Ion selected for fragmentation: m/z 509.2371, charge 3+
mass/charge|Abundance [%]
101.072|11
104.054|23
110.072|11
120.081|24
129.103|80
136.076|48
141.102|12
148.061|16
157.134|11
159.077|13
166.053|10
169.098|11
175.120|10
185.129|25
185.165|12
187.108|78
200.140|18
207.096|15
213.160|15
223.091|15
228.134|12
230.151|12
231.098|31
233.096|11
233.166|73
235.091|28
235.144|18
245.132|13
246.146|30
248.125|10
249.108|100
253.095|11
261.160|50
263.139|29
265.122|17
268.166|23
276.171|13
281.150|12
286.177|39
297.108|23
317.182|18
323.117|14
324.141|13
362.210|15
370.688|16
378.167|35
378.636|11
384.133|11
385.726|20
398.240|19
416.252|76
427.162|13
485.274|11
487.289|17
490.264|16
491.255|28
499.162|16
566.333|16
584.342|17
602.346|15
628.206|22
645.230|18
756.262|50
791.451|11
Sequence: MDHDEQPASTKVPA, probability 99%
PTMs: none; Precursor mass error: +1.1 ppm; Explained intensity: 31%; Bond coverage: 8 of 13; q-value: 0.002; Residues the ladder does not order: M1-H3, S9-K11, P13-A14
Peaks accounted for:
- y2+, 187.11
- y3+, 286.18
- y6+, 602.35
- y8++, 385.73
- b3+, 384.13
- b4+, 499.16
- b5+, 628.21
- b6+, 756.26
- b6++, 378.64
- b7++, 427.16
- y2-H2O+, 169.10
- y3-H2O+, 268.17
- y6-H2O+, 584.34
- int. STK, 317.18
- int. STKV, 416.25
- int. PASTK, 485.27
- immonium Q, 101.07
- immonium M, 104.05
- immonium H, 110.07

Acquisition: The sample under study is from Marchantia polymorpha. The study sets up miniTurbo-based proximity biotin labelling in the liverwort Marchantia polymorpha, using the plasma membrane SNARE proteins MpSYP12A and MpSYP13B as baits. Streptavidin pulldowns are compared with a Myc co-immunoprecipitation approach to identify candidate interactors of each SNARE. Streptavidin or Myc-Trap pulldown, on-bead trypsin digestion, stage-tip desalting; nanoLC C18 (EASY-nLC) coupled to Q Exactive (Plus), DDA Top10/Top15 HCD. Digest: trypsin. Data were collected with HCD fragmentation on Q Exactive.